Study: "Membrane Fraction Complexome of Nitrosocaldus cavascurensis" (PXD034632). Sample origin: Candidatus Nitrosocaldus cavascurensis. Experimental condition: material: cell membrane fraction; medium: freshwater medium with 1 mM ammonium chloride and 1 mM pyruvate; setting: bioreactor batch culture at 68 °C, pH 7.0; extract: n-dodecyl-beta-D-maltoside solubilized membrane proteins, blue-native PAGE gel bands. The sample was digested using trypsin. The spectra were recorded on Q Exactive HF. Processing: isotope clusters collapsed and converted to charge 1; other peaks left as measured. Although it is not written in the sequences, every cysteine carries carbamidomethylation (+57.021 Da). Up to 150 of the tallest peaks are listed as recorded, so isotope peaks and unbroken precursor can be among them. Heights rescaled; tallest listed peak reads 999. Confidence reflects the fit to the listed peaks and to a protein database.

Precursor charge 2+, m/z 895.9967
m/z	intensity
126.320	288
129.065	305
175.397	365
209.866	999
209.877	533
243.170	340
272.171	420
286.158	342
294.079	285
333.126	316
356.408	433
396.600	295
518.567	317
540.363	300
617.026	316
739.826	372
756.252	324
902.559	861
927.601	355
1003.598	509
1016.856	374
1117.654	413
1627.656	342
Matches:
#1 SIGSSELNTTLLVISTR (toss-up, 60%)
#2 something unlisted (toss-up, 40%)
Measured neutral mass: 1789.979 Da
Labelled peaks:
- 902.559: y8
- 1003.598: y9
- 1117.654: y10